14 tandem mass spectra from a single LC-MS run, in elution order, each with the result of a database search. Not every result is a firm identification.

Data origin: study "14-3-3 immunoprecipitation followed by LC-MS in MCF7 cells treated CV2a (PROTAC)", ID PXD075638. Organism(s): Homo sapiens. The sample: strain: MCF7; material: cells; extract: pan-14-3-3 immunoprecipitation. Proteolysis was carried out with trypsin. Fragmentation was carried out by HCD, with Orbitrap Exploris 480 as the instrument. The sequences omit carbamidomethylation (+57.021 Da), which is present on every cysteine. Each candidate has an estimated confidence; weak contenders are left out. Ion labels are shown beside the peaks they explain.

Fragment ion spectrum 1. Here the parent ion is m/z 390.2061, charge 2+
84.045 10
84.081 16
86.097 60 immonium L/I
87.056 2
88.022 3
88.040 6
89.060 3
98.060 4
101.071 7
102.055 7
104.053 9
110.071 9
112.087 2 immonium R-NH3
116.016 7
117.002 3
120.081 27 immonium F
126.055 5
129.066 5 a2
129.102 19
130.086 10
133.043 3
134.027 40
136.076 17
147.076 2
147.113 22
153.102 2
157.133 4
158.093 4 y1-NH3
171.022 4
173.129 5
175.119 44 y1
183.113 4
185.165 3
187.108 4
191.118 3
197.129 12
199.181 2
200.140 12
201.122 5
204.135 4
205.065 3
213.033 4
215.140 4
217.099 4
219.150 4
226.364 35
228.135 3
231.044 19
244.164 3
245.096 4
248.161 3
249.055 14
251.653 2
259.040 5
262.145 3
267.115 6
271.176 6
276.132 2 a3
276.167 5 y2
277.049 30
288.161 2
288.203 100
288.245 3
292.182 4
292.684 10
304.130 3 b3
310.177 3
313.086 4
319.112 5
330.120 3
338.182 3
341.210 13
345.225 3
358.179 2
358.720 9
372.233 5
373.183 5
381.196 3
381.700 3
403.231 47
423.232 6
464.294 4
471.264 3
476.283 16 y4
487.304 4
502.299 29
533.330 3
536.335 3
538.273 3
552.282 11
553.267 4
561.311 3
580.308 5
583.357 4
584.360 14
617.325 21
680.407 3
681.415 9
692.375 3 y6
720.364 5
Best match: SS[Dehydrated]FSITR
Confidence: 0.20
Other candidates: S[Dehydrated]SFSITR, 0.05
The doubt is over which residue is modified.
Neutral mass: 778.398 Da

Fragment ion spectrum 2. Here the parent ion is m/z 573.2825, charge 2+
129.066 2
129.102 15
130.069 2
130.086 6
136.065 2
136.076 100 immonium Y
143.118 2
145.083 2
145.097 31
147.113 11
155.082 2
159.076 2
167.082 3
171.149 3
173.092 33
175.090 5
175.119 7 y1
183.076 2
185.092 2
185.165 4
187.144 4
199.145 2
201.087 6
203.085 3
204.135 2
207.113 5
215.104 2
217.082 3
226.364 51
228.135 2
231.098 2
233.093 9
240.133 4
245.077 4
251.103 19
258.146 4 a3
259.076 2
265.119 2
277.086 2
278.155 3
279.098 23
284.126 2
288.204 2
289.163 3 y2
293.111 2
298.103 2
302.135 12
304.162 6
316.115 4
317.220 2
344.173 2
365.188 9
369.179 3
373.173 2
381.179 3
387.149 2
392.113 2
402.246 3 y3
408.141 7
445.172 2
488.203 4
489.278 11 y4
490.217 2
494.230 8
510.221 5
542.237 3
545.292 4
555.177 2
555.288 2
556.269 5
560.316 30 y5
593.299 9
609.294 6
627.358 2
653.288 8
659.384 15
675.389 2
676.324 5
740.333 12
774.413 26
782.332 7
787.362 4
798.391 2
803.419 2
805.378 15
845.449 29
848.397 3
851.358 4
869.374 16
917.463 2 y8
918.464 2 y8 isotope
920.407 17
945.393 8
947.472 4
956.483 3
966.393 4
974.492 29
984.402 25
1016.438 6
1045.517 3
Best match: DLGYHASLNR
Confidence: 0.50
Neutral mass: 1144.550 Da

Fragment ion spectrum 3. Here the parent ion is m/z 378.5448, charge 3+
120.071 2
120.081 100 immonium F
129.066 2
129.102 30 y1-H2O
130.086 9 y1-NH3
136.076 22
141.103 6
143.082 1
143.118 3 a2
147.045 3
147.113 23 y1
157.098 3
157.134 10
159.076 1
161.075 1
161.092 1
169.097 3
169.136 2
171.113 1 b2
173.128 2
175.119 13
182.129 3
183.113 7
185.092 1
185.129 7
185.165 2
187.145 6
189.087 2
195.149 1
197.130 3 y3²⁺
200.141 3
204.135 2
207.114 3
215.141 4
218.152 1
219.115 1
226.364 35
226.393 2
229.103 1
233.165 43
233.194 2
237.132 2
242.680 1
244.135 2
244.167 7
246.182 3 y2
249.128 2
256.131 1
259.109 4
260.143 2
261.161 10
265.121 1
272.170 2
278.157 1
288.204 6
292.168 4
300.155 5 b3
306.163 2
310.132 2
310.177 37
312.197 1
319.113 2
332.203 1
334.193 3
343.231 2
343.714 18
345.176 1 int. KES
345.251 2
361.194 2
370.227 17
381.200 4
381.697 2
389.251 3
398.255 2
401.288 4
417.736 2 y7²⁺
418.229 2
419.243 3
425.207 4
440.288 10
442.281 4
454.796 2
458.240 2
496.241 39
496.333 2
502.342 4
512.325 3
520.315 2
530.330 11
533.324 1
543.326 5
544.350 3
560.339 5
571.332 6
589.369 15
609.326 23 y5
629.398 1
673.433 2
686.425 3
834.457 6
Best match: VAEPKESFVK
Confidence: 0.50
Neutral mass: 1132.613 Da

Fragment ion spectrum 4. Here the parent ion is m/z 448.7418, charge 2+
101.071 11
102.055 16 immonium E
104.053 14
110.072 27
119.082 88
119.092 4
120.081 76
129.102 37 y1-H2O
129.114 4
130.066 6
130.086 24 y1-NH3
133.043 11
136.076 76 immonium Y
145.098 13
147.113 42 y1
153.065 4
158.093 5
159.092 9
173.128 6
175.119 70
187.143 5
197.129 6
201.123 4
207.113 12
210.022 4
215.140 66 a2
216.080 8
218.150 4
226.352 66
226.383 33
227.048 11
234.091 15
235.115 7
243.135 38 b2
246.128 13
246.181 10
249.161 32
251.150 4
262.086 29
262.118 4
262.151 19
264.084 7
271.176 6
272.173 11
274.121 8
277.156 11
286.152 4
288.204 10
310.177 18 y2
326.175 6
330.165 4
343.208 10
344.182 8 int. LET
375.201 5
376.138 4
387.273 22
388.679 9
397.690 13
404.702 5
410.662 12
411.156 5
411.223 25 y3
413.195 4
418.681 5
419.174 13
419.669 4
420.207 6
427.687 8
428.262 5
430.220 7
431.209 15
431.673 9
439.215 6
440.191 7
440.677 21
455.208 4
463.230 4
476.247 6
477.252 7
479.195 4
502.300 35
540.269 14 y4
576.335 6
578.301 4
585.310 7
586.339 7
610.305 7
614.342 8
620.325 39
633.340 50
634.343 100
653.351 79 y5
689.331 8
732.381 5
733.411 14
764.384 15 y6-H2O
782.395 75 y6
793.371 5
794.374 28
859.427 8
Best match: IELETYK selected as M+1
Confidence: 0.90
Neutral mass: 895.469 Da (M+1 peak) | Order not fixed by the main ion series: none

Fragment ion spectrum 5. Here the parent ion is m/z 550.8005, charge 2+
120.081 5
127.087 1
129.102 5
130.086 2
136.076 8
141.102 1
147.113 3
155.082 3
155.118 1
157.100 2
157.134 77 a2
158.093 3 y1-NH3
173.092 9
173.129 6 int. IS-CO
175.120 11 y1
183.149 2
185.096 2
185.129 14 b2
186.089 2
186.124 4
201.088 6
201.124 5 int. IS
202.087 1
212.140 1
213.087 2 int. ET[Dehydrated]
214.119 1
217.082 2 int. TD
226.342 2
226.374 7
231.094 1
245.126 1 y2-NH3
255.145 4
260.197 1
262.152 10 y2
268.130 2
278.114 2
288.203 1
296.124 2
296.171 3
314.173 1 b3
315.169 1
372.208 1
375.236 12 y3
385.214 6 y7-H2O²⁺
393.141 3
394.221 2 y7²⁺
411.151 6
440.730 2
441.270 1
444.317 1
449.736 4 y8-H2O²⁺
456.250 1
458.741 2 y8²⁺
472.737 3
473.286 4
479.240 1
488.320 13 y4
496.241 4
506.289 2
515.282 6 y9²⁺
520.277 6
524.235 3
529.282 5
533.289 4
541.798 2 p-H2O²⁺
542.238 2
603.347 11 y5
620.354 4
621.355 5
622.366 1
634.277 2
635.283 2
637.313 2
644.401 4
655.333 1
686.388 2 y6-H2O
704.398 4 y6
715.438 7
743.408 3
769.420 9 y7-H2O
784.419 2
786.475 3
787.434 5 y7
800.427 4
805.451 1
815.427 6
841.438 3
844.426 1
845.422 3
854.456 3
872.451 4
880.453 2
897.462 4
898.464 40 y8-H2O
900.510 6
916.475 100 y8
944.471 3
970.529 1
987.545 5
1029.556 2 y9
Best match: AIET[Dehydrated]TDIISR
Confidence: 0.80
Other candidates: AIETT[Dehydrated]DIISR, 0.10
The doubt is over which residue is modified.
Protein match: Serine/threonine-protein phosphatase PGAM5, mitochondrial (PGAM5, Q96HS1) | Neutral mass: 1099.586 Da

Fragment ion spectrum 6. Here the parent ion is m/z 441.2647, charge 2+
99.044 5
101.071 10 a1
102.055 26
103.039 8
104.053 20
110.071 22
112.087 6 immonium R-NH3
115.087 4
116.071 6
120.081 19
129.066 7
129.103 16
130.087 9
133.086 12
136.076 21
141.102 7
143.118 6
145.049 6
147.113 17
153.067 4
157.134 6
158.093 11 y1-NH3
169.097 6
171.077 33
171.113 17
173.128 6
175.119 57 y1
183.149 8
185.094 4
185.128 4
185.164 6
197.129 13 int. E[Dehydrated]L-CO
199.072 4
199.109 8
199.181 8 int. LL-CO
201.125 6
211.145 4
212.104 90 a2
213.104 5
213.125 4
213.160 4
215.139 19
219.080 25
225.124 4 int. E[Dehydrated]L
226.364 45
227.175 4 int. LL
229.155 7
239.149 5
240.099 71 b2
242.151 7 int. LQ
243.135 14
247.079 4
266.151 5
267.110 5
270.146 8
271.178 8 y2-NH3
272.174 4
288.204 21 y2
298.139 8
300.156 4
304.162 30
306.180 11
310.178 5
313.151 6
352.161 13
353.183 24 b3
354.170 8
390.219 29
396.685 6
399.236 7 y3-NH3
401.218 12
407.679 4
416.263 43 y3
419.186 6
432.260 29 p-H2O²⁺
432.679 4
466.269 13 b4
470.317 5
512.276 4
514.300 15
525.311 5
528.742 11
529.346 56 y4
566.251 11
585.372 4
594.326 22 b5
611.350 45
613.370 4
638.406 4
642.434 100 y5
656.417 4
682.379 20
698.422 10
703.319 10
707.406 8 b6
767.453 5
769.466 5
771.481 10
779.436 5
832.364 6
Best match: QE[Dehydrated]LLQLR
Confidence: 0.85
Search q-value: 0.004 | Neutral mass: 880.515 Da | Order not fixed by the main ion series: Q1-E2

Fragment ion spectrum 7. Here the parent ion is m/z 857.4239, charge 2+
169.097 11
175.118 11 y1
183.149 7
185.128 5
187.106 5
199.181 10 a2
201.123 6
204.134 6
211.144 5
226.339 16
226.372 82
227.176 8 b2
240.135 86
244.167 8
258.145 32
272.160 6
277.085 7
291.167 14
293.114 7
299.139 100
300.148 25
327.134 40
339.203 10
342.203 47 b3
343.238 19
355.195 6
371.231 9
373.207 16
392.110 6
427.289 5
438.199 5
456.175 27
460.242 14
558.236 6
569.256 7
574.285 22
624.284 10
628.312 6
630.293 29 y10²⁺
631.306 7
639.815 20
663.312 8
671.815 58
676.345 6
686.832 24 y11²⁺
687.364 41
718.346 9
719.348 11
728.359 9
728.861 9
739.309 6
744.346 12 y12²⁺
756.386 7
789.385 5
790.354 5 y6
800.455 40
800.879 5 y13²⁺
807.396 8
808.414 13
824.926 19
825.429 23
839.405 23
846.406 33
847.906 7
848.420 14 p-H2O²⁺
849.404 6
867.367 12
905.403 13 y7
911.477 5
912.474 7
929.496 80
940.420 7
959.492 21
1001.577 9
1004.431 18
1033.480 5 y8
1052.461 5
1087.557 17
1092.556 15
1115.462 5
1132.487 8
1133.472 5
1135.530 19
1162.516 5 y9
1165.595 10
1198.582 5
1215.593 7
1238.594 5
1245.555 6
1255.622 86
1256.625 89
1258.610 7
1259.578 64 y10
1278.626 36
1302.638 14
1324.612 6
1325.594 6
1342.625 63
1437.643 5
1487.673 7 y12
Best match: LLDLPEKDEEEVER
Confidence: 0.90
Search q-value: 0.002 | Protein match: Protein TANC2 (TANC2, Q9HCD6) | Neutral mass: 1712.833 Da | Order not fixed by the main ion series: E9-E13

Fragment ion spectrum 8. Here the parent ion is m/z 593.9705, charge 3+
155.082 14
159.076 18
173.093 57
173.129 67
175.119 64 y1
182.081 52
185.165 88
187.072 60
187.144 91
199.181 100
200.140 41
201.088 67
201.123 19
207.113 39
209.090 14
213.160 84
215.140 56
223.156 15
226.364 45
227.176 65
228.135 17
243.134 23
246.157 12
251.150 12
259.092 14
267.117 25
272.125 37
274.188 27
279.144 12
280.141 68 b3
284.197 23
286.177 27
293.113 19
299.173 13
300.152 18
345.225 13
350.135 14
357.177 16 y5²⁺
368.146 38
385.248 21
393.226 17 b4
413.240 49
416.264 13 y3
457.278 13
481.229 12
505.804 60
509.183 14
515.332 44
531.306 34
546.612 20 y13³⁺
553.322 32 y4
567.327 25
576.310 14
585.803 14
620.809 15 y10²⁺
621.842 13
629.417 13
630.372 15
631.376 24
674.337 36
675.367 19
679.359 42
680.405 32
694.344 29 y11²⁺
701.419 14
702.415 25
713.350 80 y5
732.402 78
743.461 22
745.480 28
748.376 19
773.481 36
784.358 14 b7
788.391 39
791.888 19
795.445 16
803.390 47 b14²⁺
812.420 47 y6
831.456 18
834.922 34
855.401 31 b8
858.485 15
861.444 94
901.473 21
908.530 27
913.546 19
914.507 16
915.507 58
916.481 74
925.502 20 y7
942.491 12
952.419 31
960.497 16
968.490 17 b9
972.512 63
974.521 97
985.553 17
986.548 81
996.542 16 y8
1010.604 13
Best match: AAHIFN[Deamidated]EALVCHQIR
Confidence: 0.95
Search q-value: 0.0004 | Protein match: Unconventional myosin-Ib (MYO1B, O43795) | Neutral mass: 1778.890 Da | Order not fixed by the main ion series: N6-E7, Q13-I14

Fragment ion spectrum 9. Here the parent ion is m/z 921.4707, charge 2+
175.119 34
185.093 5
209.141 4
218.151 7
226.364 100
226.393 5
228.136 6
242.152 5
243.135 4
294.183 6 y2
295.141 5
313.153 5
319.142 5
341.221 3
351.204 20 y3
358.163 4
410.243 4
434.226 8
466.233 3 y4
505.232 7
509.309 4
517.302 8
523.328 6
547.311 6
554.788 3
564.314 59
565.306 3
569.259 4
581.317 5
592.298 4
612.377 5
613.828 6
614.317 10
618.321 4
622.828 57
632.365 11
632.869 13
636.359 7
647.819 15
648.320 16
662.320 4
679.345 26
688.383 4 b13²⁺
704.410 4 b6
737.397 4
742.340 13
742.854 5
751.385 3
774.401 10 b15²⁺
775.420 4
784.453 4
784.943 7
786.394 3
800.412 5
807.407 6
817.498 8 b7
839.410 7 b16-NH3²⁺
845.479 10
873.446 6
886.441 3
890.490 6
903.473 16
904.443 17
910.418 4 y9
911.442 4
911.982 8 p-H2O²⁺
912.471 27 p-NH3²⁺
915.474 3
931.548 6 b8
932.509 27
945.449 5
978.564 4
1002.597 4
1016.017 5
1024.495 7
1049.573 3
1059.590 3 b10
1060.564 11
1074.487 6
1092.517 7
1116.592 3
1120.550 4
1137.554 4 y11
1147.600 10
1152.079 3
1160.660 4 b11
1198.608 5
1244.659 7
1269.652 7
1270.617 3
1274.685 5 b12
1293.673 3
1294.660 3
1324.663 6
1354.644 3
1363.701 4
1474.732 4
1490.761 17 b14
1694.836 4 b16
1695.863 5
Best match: RVYATILNAGTNTDGFK selected as M+1
Confidence: 0.70
Neutral mass: 1840.927 Da (M+1 peak)

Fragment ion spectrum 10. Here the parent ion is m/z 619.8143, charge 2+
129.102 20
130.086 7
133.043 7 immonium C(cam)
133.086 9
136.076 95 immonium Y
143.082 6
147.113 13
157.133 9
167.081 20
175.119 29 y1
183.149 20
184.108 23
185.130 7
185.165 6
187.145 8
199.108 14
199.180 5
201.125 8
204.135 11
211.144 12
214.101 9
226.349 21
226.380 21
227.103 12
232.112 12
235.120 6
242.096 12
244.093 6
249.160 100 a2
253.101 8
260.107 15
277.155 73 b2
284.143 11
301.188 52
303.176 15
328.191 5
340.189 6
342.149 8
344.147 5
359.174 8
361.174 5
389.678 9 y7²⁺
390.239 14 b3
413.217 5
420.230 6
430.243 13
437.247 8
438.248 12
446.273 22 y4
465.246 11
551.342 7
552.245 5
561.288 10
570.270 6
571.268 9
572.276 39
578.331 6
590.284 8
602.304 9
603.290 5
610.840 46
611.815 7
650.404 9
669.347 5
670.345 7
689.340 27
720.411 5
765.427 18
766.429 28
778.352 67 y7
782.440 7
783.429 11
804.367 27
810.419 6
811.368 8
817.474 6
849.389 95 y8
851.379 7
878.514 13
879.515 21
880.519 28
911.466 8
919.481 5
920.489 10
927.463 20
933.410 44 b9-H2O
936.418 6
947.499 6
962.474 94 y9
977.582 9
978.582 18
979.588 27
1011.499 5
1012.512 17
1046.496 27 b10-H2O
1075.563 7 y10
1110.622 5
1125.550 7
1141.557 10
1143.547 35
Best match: YLLACGDGTLR
Confidence: 0.99
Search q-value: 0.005 | Protein match: Unconventional myosin-XVIIIa (MYO18A, Q92614) | Neutral mass: 1237.614 Da | Order not fixed by the main ion series: C5-D7, G8-L10

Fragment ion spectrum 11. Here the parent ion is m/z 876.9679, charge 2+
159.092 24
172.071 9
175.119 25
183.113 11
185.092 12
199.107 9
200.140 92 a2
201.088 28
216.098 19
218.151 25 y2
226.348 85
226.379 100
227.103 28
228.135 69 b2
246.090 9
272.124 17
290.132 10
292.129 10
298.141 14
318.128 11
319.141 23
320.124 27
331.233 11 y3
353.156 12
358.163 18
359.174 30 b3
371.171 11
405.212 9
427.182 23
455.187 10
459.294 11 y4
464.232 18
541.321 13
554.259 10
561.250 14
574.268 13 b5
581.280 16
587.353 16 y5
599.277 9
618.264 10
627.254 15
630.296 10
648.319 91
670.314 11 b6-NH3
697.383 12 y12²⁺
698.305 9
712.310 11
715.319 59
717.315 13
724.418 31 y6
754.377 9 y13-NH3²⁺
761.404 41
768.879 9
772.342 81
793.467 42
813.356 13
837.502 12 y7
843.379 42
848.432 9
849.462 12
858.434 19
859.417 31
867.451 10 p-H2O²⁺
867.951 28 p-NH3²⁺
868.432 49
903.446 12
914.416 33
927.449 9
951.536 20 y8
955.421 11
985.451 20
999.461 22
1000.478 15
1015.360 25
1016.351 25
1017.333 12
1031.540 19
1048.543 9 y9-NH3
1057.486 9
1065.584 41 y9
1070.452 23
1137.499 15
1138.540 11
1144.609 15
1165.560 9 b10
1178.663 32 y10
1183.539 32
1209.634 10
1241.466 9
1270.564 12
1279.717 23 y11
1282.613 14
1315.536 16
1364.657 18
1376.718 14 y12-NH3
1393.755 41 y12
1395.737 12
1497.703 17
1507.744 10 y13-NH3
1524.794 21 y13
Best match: NLMNTLNNLHQQLAK selected as M+1
Confidence: 0.99
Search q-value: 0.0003 | Protein match: C-myc promoter-binding protein (DENND4A, Q7Z401) | Neutral mass: 1751.921 Da (M+1 peak) | Order not fixed by the main ion series: N1-L2, A14-K15

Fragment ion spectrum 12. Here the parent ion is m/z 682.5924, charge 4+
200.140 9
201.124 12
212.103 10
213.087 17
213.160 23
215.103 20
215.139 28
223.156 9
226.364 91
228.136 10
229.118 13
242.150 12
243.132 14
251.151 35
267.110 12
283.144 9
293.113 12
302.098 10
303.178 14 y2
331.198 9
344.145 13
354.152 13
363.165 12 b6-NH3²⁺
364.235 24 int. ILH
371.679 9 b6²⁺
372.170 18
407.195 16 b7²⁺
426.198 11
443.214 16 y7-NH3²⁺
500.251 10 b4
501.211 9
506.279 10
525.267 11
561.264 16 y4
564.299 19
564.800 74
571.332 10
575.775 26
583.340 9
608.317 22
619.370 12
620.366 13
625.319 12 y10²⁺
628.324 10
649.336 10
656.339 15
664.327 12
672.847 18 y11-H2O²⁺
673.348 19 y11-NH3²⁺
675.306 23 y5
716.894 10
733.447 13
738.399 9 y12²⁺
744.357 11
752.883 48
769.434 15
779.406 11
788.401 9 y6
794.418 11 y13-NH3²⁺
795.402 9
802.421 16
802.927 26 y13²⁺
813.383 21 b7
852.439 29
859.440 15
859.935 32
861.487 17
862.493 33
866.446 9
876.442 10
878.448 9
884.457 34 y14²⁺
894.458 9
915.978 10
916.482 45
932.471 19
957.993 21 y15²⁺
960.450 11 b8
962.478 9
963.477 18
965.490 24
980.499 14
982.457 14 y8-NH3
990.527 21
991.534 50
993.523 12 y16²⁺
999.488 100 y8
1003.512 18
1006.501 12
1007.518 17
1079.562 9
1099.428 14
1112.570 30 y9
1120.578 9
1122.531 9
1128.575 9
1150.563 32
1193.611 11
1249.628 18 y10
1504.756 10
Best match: NKEQQNAFYEILHLPNLNEEQR
Confidence: 0.99
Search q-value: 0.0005 | Protein match: Immunoglobulin G-binding protein A (spa, P38507) | Neutral mass: 2726.340 Da | Order not fixed by the main ion series: N1-Q4, Q5-N6, P15-N16, Q21-R22

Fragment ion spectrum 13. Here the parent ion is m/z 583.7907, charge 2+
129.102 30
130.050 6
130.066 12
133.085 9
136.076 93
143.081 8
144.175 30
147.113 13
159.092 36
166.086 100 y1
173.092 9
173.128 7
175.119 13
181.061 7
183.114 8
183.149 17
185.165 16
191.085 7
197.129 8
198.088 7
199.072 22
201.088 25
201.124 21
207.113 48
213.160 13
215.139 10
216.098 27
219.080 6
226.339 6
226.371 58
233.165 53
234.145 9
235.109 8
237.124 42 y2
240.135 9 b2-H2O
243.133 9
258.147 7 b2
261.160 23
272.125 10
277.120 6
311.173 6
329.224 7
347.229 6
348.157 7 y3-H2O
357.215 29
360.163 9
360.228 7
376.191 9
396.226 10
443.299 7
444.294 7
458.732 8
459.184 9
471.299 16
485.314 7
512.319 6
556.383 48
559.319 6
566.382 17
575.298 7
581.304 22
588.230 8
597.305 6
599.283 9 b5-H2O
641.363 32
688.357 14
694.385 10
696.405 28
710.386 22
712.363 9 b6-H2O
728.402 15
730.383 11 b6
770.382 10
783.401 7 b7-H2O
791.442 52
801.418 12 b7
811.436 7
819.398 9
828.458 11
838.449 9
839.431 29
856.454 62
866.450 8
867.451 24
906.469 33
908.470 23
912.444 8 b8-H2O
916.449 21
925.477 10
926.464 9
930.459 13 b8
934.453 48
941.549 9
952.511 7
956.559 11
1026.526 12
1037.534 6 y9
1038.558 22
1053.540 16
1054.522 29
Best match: EKDMLLAEAF
Confidence: 0.85
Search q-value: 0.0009 | Protein match: Unconventional myosin-XVIIIa (MYO18A, Q92614) | Neutral mass: 1165.567 Da | Order not fixed by the main ion series: D3-L6

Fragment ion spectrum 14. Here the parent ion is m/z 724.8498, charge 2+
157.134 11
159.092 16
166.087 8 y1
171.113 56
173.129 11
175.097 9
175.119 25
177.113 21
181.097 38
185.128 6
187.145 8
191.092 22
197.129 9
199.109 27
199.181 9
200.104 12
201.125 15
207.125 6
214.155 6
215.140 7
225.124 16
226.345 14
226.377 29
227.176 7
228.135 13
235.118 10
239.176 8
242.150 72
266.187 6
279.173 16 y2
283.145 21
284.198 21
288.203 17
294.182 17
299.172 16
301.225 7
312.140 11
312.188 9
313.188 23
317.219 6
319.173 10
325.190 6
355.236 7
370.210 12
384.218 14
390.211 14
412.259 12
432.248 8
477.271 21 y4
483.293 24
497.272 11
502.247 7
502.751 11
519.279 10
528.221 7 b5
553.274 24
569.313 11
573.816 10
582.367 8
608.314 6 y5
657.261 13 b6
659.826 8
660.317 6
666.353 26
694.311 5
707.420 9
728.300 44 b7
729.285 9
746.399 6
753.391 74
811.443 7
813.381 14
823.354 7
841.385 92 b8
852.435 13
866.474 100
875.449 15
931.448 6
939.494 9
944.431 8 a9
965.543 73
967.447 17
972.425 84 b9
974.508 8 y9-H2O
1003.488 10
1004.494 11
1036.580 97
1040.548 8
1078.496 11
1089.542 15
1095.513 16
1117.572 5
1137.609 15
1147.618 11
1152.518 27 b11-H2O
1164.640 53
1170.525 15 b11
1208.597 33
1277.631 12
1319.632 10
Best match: FDHGAEAIMPTIF
Confidence: 0.99
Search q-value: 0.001 | Protein match: CLIP-associating protein 1 (CLASP1, Q7Z460) | Neutral mass: 1447.685 Da | Order not fixed by the main ion series: F1-A5, P10-T11